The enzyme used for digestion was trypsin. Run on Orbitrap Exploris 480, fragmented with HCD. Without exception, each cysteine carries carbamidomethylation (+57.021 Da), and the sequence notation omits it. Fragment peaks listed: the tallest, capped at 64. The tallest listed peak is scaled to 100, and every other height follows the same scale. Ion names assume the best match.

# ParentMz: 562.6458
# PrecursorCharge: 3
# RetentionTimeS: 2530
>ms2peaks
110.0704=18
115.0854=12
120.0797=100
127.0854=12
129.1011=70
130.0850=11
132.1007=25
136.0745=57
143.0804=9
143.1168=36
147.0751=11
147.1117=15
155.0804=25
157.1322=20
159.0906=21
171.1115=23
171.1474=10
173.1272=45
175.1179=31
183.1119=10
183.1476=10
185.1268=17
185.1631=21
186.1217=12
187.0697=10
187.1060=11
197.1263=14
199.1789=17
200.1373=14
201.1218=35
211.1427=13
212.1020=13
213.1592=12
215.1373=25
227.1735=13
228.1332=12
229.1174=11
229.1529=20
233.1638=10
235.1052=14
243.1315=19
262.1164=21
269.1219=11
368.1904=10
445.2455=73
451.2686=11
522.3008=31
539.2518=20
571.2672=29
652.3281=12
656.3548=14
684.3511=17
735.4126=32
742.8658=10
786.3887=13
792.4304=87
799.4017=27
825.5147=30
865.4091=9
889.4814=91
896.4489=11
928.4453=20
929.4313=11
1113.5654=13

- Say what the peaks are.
  175.12: y1; 522.30: y4; 735.41: y7; 792.43: y8; 889.48: y9; 445.25: y9(2+); 143.08: b2; 571.27: b6; 684.35: b7; 115.09: a2; 656.35: a7; 212.10: PGG internal; 228.13: GVA internal; 269.12: PGGG internal; 368.19: PGGGV internal; 136.07: Imm-Y

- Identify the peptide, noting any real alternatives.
    AAIEEGIIPGGGVAYIR (0.99)

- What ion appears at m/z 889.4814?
  The signal at m/z 889.4814 is annotated y9: the last 9 residues (PGGGVAYIR), charge 1+.